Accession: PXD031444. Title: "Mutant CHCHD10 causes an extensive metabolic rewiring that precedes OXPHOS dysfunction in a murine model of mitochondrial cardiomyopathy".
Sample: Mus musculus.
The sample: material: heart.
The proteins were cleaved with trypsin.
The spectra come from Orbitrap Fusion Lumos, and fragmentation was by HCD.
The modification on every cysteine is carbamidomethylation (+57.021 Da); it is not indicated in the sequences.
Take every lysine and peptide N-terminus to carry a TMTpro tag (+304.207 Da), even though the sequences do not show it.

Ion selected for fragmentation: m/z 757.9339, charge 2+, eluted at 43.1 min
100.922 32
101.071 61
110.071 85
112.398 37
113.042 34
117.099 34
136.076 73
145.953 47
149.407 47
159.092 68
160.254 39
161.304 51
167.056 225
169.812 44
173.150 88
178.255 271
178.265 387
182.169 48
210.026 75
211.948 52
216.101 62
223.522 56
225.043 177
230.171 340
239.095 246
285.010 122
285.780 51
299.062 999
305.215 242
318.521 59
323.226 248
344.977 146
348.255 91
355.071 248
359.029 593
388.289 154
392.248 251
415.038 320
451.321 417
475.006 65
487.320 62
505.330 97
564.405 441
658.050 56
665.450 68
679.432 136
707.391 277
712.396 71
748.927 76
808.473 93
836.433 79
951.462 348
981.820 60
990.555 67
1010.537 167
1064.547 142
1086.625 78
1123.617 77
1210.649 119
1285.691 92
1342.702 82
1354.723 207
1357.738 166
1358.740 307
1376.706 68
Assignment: SLSDEDLK
Posterior probability: 0.99
Modifications: only the fixed ones
Chemical formula: C53[13C]14H113N11[15N]4O23
Calculated mass: 1513.8485 Da
Precursor error: +3.1 ppm
Intensity explained: 29%
Precursor neutral mass: 1513.853 Da
Stretches of unproven order: S3-D4
Ion assignments: 564.41 -> y(2) | 451.32 -> y(1) | 951.46 -> b(6) | 707.39 -> b(4) | 392.25 -> b(1) | 305.22 -> cleaved tag | 1010.54 -> y(6) | 1064.55 -> b(7) | 679.43 -> y(3) | 505.33 -> b(2) | 808.47 -> y(4) | 836.43 -> b(5) | 1123.62 -> y(7) | 748.93 -> precursor-H2O++ | 487.32 -> b(2)-H2O